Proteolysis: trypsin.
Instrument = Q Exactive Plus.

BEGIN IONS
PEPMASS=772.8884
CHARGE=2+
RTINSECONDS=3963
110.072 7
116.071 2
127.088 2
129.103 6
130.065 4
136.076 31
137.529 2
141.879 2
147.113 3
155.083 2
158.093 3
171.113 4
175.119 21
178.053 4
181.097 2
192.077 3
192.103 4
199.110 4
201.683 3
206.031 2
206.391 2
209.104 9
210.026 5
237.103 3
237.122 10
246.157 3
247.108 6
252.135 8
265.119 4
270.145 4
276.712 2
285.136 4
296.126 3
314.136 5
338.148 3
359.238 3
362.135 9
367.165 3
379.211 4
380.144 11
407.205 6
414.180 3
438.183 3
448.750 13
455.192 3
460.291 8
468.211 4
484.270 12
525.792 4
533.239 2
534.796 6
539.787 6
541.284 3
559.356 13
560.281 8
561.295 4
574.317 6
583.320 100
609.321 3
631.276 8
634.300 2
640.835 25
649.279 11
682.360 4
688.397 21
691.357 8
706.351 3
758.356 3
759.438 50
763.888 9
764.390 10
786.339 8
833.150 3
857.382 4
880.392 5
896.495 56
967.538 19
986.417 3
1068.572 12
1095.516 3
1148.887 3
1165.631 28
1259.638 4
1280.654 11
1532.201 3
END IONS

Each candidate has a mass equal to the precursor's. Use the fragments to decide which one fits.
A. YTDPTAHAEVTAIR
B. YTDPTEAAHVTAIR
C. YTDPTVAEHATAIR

Answer: A
Matched b and y ions by option: 23 for A, 16 for B and 14 for C.

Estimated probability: 0.99
Peaks accounted for: 175.119 is y1+, 359.238 is y3+, 460.291 is y4+, 559.356 is y5+, 688.397 is y6+, 759.438 is y7+, 896.495 is y8+, 448.750 is y8++, 967.538 is y9+, 484.270 is y9++, 1068.572 is y10+, 534.796 is y10++, 1165.631 is y11+, 583.320 is y11++, 1280.654 is y12+, 640.835 is y12++, 691.357 is y13++, 265.119 is b2+, 380.144 is b3+, 649.279 is b6+, 786.339 is b7+, 857.382 is b8+, 986.417 is b9+, 158.093 is y1-NH3+, 525.792 is y10-H2O++, 574.317 is y11-H2O++, 682.360 is y13-H2O++, 247.108 is b2-H2O+, 362.135 is b3-H2O+, 631.276 is b6-H2O+, 237.122 is a2+, 763.888 is prec-H2O++, 171.113 is PT-CO internal, 181.097 is PT-H2O internal, 199.110 is PT internal, 209.104 is AH internal, 252.135 is PTA-H2O internal, 270.145 is PTA internal, 296.126 is TDP-H2O internal, 314.136 is TDP internal, 338.148 is HAE internal, 407.205 is PTAH internal, 110.072 is immonium H, 136.076 is immonium Y, 764.390 is prec-H2O++ iso1